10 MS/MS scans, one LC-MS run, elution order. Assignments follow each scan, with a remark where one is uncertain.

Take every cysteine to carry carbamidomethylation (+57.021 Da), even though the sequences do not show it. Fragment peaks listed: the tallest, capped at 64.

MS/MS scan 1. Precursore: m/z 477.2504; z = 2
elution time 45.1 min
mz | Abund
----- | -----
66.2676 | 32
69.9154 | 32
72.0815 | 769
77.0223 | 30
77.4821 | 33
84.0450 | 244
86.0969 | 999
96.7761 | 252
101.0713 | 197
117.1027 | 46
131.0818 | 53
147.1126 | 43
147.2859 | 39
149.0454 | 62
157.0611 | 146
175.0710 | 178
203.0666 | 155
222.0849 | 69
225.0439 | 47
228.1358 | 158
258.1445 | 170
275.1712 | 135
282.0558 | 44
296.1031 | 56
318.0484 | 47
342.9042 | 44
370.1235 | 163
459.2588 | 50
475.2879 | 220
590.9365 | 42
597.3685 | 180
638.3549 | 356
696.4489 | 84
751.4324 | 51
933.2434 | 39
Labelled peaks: 86.0969 (imm L/I) | 72.0815 (imm V) | 638.3549 (y5) | 84.0450 (imm Q-NH3) | 475.2879 (y4) | 101.0713 (imm Q) | 175.0710 (a2) | 258.1445 (y2-NH3) | 228.1358 (int(VQ)) | 203.0666 (b2) | 275.1712 (y2) | 751.4324 (y6) | 147.1126 (y1)
Putative peptide: SDIYTVQK
Conf.: near certain

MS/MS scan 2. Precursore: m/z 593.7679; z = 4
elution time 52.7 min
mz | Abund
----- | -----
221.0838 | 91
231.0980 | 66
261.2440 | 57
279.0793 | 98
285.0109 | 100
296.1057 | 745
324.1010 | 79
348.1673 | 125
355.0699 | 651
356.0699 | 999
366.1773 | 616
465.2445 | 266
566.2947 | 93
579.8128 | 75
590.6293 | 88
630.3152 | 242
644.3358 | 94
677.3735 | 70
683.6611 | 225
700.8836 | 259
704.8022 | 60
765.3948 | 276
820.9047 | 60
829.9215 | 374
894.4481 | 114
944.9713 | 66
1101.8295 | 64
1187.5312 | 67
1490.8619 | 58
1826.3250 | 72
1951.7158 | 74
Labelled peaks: 296.1057 (a2) | 829.9215 (y13++) | 765.3948 (y12++) | 700.8836 (y11++) | 630.3152 (y15+++) | 683.6611 (y16+++) | 894.4481 (y14++) | 644.3358 (y10++) | 324.1010 (b2) | 579.8128 (y9++) | 944.9713 (y15++) | 231.0980 (int(TE)) | 820.9047 (y13-H2O++)
Putative peptide: CYCTEEELEKEREEQIAR
Conf.: very likely

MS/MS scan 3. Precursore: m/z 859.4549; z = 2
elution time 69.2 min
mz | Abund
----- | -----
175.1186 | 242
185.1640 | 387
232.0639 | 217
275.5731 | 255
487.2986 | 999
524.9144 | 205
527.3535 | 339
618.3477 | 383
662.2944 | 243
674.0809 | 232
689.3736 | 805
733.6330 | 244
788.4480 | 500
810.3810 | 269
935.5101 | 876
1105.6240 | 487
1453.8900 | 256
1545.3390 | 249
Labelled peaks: 487.2986 (y4) | 935.5101 (y8) | 689.3736 (y6) | 788.4480 (y7) | 1105.6240 (y10) | 185.1640 (a2) | 618.3477 (y5) | 175.1186 (y1)
Putative peptide: VIDGNNGLFVAMPSKR
Conf.: very likely

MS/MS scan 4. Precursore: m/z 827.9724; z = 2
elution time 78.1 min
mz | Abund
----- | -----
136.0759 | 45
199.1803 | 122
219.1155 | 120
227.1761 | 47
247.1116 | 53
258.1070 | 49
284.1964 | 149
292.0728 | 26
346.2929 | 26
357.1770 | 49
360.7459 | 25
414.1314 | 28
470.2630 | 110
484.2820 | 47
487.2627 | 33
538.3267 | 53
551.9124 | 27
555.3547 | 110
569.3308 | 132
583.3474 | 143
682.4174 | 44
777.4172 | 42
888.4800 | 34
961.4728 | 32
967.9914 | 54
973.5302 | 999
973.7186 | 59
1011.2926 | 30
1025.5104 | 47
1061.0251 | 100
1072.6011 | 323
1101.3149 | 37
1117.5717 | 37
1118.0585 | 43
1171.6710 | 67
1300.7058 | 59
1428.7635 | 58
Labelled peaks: 973.5302 (y10) | 1072.6011 (y11) | 284.1964 (b3) | 583.3474 (b6) | 199.1803 (a2) | 555.3547 (a6) | 1171.6710 (y12) | 1300.7058 (y13) | 1428.7635 (y15) | 357.1770 (int(GAEV)) | 258.1070 (int(GAE)) | 227.1761 (b2) | 484.2820 (b5) | 682.4174 (b7) | 777.4172 (y8) | 487.2627 (y10++)
Putative peptide: LLGAEVVPVTSGNGTLK
Conf.: very likely

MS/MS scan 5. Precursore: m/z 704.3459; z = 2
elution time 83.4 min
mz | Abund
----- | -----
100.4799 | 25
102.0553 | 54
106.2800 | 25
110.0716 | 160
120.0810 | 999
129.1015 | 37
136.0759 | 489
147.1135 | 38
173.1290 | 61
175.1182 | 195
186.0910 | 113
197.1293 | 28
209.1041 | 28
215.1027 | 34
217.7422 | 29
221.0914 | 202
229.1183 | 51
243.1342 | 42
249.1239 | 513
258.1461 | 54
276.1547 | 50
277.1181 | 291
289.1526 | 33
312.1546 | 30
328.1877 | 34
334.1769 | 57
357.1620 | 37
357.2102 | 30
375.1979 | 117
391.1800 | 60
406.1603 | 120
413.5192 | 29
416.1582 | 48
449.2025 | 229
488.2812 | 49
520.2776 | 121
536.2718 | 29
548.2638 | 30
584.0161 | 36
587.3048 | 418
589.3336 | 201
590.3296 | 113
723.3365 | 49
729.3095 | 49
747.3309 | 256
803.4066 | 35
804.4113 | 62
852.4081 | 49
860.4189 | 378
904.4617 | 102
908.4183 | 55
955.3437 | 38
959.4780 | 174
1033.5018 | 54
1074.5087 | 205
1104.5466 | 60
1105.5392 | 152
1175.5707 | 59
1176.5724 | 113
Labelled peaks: 136.0759 (imm Y) | 587.3048 (y5) | 860.4189 (y7) | 747.3309 (y6) | 449.2025 (b4) | 1074.5087 (y9) | 221.0914 (b2) | 959.4780 (y8) | 520.2776 (a5) | 391.1800 (y3) | 334.1769 (b3) | 102.0553 (imm E) | 258.1461 (y2-H2O) | 276.1547 (y2) | 729.3095 (y6-H2O) | 147.1135 (y1) | 129.1015 (y1-H2O) | 328.1877 (int(LDV)) | 548.2638 (b5) | 312.1546 (int(PVD))
Putative peptide: YGLDVLCPVDEK
Conf.: near certain

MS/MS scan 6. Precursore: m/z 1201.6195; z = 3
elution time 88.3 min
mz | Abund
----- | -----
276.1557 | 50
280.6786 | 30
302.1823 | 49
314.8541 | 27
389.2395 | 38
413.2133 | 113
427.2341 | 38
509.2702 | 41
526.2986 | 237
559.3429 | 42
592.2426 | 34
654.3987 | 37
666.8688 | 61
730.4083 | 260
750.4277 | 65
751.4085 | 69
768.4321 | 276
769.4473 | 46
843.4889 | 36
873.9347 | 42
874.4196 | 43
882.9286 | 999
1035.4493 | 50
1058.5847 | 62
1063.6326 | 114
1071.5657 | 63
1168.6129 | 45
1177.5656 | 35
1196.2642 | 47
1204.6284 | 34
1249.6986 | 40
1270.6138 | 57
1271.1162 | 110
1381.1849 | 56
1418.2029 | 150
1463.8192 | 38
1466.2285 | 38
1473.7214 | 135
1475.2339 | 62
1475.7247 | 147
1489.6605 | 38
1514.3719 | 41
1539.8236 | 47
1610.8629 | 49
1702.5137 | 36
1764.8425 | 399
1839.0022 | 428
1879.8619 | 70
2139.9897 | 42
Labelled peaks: 882.9286 (y18++) | 1839.0022 (b17) | 1764.8425 (y18) | 768.4321 (b7) | 730.4083 (y7) | 526.2986 (b5) | 1418.2029 (y28++) | 1475.7247 (y29++ iso1) | 1473.7214 (y15) | 1063.6326 (b10) | 413.2133 (b4) | 1271.1162 (y25++ iso1) | 1879.8619 (y19) | 751.4085 (b7-NH3) | 750.4277 (b7-H2O) | 1058.5847 (y11) | 1475.2339 (y29++) | 666.8688 (b13-H2O++) | 1270.6138 (y25++) | 276.1557 (y2) | 1610.8629 (b15) | 874.4196 (y18-NH3++) | 2139.9897 (y21) | 873.9347 (y18-H2O++) | 559.3429 (y5) | 509.2702 (b5-NH3) | 1249.6986 (b12) | 389.2395 (y3) | 1463.8192 (b14) | 1466.2285 (y29-H2O++) | 654.3987 (b6) | 843.4889 (y8) | 1177.5656 (y23++) | 592.2426 (int(PGHGDQ))
Putative peptide: VANQLKNPVVGETIFIDPGHGDQDSGAIGNGLLEK
Conf.: near certain

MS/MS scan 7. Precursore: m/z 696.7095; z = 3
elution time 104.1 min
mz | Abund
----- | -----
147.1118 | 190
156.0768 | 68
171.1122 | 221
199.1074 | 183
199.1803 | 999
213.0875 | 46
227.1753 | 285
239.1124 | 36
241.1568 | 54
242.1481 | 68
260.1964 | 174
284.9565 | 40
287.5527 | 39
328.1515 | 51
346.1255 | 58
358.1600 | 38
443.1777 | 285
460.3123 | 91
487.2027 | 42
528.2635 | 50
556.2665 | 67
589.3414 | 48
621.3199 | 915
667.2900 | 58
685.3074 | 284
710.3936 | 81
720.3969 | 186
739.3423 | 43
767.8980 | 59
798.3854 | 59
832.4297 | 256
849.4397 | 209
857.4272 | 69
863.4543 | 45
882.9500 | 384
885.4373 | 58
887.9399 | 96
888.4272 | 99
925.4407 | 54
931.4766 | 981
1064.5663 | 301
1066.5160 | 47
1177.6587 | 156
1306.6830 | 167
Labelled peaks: 199.1803 (a2) | 931.4766 (y16++) | 621.3199 (y16+++) | 882.9500 (y15++) | 1064.5663 (y9) | 227.1753 (b2) | 443.1777 (int(PTED)) | 685.3074 (int(PTEDLE)) | 832.4297 (y14++) | 171.1122 (int(PT-CO)) | 849.4397 (y7) | 147.1118 (y1) | 720.3969 (y6) | 199.1074 (int(PT)) | 260.1964 (y2) | 1306.6830 (y11) | 1177.6587 (y10) | 460.3123 (y4) | 710.3936 (y12++) | 767.8980 (y13++) | 346.1255 (int(TED)) | 328.1515 (int(PTE)) | 487.2027 (int(EDLE)) | 358.1600 (int(EDL))
Putative peptide: ILPTEDLEISKEMESLLK
Conf.: near certain

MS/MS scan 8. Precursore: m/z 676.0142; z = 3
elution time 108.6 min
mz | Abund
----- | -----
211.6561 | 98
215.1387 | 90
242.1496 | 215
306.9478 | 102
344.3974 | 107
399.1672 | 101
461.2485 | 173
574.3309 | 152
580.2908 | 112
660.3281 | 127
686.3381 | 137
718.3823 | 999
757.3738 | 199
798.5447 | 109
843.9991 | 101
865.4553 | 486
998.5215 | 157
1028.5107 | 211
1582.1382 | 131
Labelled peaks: 718.3823 (y7) | 865.4553 (y8) | 242.1496 (b2) | 1028.5107 (y9) | 757.3738 (b7) | 461.2485 (y4) | 998.5215 (b9) | 574.3309 (y5) | 686.3381 (b6)
Putative peptide: LQIDTDAIQYFGSLATNR
Conf.: very likely

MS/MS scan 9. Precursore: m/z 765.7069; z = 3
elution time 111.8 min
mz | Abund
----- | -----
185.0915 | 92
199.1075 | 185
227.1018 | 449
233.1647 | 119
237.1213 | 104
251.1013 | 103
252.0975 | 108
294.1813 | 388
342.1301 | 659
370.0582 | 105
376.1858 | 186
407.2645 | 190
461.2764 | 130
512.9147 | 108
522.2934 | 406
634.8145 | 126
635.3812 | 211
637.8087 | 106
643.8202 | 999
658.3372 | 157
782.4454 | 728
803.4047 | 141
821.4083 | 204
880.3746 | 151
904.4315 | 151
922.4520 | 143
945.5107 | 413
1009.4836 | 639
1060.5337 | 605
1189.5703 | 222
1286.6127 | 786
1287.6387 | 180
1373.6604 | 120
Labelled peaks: 643.8202 (y10++) | 782.4454 (y6) | 342.1301 (int(PED)) | 1009.4836 (b9) | 1060.5337 (y8) | 227.1018 (int(PE)) | 945.5107 (y7) | 522.2934 (y4) | 294.1813 (y2) | 1189.5703 (y9) | 635.3812 (y5) | 821.4083 (b7) | 407.2645 (y3) | 376.1858 (int(FLD)) | 199.1075 (int(PE-CO)) | 658.3372 (b6) | 904.4315 (b8-H2O) | 922.4520 (b8) | 634.8145 (y10-H2O++) | 1373.6604 (y11) | 185.0915 (int(SP))
Putative peptide: LKADETYTSPEDYFLDIFK
Conf.: near certain

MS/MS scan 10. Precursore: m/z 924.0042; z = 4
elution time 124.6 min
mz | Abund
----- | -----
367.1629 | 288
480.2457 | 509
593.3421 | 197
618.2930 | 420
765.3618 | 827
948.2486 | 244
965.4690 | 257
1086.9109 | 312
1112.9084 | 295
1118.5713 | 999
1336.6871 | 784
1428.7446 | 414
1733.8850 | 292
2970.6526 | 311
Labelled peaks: 1118.5713 (y29+++) | 765.3618 (y6) | 1336.6871 (y22++) | 618.2930 (y5) | 1428.7446 (y24++) | 1733.8850 (y30++) | 965.4690 (y8)
Putative peptide: IILPDATIALNYMLNRFSNIVKNLTVFPENMK
Conf.: toss-up

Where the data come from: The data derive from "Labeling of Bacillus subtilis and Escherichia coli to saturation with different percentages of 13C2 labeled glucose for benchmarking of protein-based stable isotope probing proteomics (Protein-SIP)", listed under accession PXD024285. Species listed for the study: Escherichia coli and Bacillus subtilis subsp. subtilis 6051-HGW. Cell pellets lysed in SDS/DTT buffer at 95 °C, FASP tryptic digestion; 400-800 ng peptides on C18 precolumn and 50 cm PepMap C18 column, 140 min gradient, Q Exactive Plus, MS1 resolution 70,000, data-dependent MS/MS. Sample details: strain: ATCC 6051; material: cells; medium: Bacillus minimal medium with glucose; treatment: glucose-2-13C labeling; dose: 0% 13C2 glucose (natural abundance). Peptides were produced with trypsin as the protease. Mass spectrometer Q Exactive Plus, fragmentation HCD.